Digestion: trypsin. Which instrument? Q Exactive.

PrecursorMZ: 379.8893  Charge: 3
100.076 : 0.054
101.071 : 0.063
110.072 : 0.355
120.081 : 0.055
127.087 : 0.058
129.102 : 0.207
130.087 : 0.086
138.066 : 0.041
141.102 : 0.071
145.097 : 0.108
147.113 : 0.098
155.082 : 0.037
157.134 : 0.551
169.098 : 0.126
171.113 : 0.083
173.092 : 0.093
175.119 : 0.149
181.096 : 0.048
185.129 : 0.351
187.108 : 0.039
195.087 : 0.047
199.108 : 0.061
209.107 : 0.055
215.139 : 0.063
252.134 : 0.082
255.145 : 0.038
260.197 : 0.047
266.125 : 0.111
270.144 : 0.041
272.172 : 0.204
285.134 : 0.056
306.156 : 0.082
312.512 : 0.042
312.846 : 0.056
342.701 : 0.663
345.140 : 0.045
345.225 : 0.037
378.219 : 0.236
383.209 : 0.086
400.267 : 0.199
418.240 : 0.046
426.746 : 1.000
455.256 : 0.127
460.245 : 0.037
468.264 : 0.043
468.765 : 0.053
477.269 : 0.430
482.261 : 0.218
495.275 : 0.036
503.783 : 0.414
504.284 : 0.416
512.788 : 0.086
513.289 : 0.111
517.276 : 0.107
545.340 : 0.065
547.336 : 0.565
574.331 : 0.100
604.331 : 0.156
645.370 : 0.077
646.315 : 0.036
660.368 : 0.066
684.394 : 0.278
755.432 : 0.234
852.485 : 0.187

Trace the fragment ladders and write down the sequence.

For precursor m/z 379.8893 and charge 3+: neutral mass 1136.646 Da.

y series from the C-terminal end, starting value H2O + H+ (19.018):
y1 175.119: +156.101 = R
y2 272.172: +97.053 = P
y3 400.267: +128.095 = K
y4 547.336: +147.069 = F
y5 684.394: +137.058 = H
y6 755.432: +71.038 = A
y7 852.485: +97.053 = P
MH+ exceeds the last y ion by 285.17, corresponding to an unread stretch

Putting the steps together: {285.17}PAHFKPR. This is not a full sequence.

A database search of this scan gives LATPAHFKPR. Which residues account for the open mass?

The gap of 285.17 is LAT, calculated 285.169.
Peptide mass: 1136.645 Da (calculated).

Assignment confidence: 0.99
Fragment annotation:
  426.746 y7²⁺
  342.701 y5²⁺
  547.336 y4
  157.134 a2
  477.269 y8²⁺
  504.284 y9-H2O²⁺+i
  503.783 y9-H2O²⁺
  110.072 imm H
  185.129 b2
  684.394 y5
  378.219 y6²⁺
  755.432 y6
  272.172 y2
  400.267 y3
  852.485 y7
  175.119 y1
  169.098 int. PA
  145.097 int. AT-CO
  173.092 int. AT
  512.788 y9²⁺
  171.113 int. TP-CO
  252.134 int. ATP-H2O
  306.156 int. PAH
  141.102 int. PA-CO
  199.108 int. TP
  285.134 int. HF
  120.081 imm F
  181.096 int. TP-H2O
  468.264 y8-H2O²⁺
  270.144 int. ATP
  255.145 y2-NH3
  155.082 int. AT-H2O